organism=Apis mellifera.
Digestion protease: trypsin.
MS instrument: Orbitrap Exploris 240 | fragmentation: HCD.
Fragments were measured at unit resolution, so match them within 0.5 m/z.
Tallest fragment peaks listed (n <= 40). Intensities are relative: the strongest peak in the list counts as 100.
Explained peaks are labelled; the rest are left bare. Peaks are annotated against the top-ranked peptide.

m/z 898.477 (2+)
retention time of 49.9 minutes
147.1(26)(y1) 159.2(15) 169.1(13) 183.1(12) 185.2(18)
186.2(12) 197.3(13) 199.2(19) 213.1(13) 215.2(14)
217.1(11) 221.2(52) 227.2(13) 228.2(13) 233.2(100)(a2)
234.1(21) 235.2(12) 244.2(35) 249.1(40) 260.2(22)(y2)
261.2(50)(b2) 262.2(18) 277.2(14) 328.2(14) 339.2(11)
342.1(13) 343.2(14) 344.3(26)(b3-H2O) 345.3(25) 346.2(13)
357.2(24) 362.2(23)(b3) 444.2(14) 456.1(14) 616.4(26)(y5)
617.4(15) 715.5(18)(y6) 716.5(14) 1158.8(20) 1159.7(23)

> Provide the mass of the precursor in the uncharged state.
(m/z − 1.00728) × 2 = 1794.939 Da.

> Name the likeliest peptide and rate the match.
FITFESEQVVNELLK - 0.99

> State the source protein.
RNA-binding protein squid isoform X1 (LOC408936, A0A7M7R4Y7), residues 179 to 193.

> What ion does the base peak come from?
The ion observed at m/z 233.2 is a2. It represents the first 2 residues (FI), charge 1+, minus CO.